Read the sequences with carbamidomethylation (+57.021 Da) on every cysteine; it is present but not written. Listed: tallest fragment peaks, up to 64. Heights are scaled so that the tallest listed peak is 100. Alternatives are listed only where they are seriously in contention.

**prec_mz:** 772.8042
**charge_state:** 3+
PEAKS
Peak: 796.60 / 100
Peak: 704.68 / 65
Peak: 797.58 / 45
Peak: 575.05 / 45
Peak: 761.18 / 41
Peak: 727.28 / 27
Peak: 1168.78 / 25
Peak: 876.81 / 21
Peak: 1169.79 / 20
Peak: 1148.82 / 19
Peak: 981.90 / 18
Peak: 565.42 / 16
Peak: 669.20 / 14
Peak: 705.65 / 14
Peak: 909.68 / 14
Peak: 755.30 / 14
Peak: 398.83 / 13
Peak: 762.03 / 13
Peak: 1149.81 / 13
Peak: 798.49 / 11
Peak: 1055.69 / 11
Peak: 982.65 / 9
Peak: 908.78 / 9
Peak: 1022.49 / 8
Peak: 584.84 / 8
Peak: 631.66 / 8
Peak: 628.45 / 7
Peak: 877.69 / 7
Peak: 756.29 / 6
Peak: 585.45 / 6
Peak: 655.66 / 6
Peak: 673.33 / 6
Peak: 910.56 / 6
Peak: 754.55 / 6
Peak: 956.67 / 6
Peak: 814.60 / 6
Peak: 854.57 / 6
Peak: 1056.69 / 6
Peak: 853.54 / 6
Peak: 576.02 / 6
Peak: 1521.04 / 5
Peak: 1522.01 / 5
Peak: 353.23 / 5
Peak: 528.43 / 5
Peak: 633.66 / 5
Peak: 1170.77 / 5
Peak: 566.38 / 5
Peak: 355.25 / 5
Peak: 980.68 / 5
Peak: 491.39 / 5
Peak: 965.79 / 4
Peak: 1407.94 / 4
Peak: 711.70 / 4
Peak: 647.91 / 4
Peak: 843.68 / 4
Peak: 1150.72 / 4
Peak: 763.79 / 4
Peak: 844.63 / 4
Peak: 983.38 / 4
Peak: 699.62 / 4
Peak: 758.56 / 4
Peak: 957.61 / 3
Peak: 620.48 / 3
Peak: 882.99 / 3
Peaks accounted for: 628.45 -> y6, 699.62 -> y7, 796.60 -> y8, 398.83 -> y8^2, 909.68 -> y9, 980.68 -> y10, 1148.82 -> y12, 575.05 -> y12^2, 631.66 -> y13^2, 876.81 -> y18^2, 981.90 -> y20^2, 355.25 -> b4, 565.42 -> b6, 1055.69 -> b11, 1168.78 -> b12, 584.84 -> b12^2, 633.66 -> b13^2, 669.20 -> b14^2, 1407.94 -> b15, 704.68 -> b15^2, 1521.04 -> b16, 761.18 -> b16^2, 965.79 -> b21^2, 1022.49 -> b22^2, 956.67 -> b21-H2O^2, 566.38 -> b6 isotope, 797.58 -> y8 isotope, 910.56 -> y9 isotope, 1056.69 -> b11 isotope, 1149.81 -> y12 isotope, 1169.79 -> b12 isotope, 1522.01 -> b16 isotope
Rank 1: LVAAPLPPPAQLPAALPAGALLVR
Estimated probability: 0.90
Modified residues: none; Bonds covered: 12 of 23; Observed mass: 2315.391 Da

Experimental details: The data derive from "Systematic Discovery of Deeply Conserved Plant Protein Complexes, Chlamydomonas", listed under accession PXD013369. The sample was obtained from Chlamydomonas reinhardtii. Co-fractionation mass spectrometry (CF-MS) of Chlamydomonas reinhardtii native protein extracts, used to find conserved plant protein complexes. Whole-organism extract of strain UTEX 90 was separated by size exclusion and by ion exchange chromatography. An attempted nuclear extract of the cell-wall-less strain UTEX 2337 was separated by size exclusion. Each fraction was analysed by LC-MS/MS. Sample conditions: run type: fraction series; strain: UTEX 2337 (cell wall-less); material: whole cells; extract: nuclear extract (CelLytic PN kit); method: size exclusion fractionation (BioSep-SEC-s4000), Orbitrap Fusion; fraction: 34. Digestion was done with trypsin. Fragment tolerance: 0.5 m/z.